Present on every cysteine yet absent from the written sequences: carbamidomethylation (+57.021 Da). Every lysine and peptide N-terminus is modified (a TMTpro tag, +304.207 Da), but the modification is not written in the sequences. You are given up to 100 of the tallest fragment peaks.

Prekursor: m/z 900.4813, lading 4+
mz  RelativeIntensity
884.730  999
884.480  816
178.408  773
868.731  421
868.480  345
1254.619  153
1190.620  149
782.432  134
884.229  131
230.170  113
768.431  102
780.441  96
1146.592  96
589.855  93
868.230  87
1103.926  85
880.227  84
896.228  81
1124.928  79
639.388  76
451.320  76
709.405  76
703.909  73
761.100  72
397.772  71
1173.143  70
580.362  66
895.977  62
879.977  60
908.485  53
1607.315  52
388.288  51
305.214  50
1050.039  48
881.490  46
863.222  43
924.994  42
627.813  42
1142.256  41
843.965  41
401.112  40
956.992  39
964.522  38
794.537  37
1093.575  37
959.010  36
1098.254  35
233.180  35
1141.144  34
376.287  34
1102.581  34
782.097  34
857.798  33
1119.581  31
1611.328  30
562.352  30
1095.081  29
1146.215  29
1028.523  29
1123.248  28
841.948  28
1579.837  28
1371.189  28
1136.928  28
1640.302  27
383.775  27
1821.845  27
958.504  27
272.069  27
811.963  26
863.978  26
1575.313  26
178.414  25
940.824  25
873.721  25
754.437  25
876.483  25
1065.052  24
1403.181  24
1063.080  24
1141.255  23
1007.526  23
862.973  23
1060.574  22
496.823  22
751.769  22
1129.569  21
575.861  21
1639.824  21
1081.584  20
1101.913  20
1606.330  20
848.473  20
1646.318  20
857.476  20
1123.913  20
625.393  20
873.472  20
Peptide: GKPTGEVEEM[Oxidation]TEKPEM[Oxidation]TAEEK (confidence 0.99)
Chemical formula: C129[13C]28H260N28[15N]8O53S2
Theoretical neutral mass: 3597.8900 Da
Precursor error: +1.7 ppm
Intensity explained: 51%
From protein: Cilia- and flagella-associated protein 36 (CFAP36, Q96G28)
Species: Homo sapiens
Precursor neutral mass: 3597.896 Da
Assigned peaks: 305.214 cleaved tag, 397.772 b2^2, 451.320 y1, 496.823 b4^2, 562.352 y2-H2O, 580.362 y2, 589.855 b6^2, 627.813 y8^2, 639.388 b7^2, 703.909 b8^2, 709.405 y3, 768.431 b9^2, 780.441 y4, 782.432 b13^3, 794.537 b2, 811.963 y9-CH4SO^2, 841.948 b10^2, 843.965 y9^2, 857.798 b15^3, 876.483 y10-CH4SO^2, 881.490 y5, 884.480 precursor-CH4SO^4, 884.730 precursor-CH4SO^4 isotope, 895.977 precursor-H2O^4, 896.228 precursor-NH3^4, 908.485 y10^2, 956.992 b12^2, 959.010 y11^2, 964.522 y6-CH4SO, 1028.523 y6, 1093.575 y7-CH4SO, 1173.143 b13^2, 1190.620 y8-CH4SO, 1254.619 y8, 1371.189 y19-CH4SO^2, 1403.181 y19^2

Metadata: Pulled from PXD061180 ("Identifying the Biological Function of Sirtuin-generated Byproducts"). Origin (species): Homo sapiens. Sample conditions: strain: HCT116; material: cell lysate; extract: soluble fraction after 48-58 °C heat gradient; multiplexed treatments: water control, O-acetyl-ADP-ribose, ADP-ribose, nicotinamide, NAD, AMP (1 mM each). For digestion, trypsin was used. Measured on Orbitrap Fusion Lumos (HCD).